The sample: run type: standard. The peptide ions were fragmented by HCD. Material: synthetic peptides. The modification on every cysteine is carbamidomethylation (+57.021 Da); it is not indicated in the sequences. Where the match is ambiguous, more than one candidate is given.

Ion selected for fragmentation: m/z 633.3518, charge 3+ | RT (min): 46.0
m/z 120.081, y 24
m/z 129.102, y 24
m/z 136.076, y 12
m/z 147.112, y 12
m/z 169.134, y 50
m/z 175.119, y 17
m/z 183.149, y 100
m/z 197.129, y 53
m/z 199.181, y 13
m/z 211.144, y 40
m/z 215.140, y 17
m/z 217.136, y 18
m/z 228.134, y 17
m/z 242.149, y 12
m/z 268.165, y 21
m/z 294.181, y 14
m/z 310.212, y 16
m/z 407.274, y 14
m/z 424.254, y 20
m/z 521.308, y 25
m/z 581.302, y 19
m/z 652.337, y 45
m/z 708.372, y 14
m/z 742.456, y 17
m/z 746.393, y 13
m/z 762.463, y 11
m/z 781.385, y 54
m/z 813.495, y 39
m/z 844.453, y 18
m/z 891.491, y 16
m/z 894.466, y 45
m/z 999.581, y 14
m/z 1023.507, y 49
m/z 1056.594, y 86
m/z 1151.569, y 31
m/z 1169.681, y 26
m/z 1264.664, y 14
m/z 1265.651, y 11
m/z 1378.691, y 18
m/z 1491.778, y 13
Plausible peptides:
1) LPPVLNLQELEAYRDK [99%]
Calculated monoisotopic mass: 1897.0309 Da | Precursor mass error: +1.4 ppm | Share of listed intensity explained: 66% | Bonds covered: 11 of 15 | Measured neutral mass: 1897.034 Da
Annotation: y1-H2O = 129.10 | immonium Y = 136.08 | y1 = 147.11 | int(PV-CO) = 169.13 | a2 = 183.15 | int(PV) = 197.13 | b2 = 211.14 | int(LN) = 228.13 | int(LQ) = 242.15 | int(PPV) = 294.18 | int(PVL) = 310.21 | int(PVLN) = 424.25 | int(PPVLN) = 521.31 | y4 = 581.30 | y5 = 652.34 | y12^2 = 746.39 | y6 = 781.39 | y14^2 = 844.45 | y7 = 894.47 | y8 = 1023.51 | y9 = 1151.57 | y10 = 1264.66 | y11 = 1378.69 | y12 = 1491.78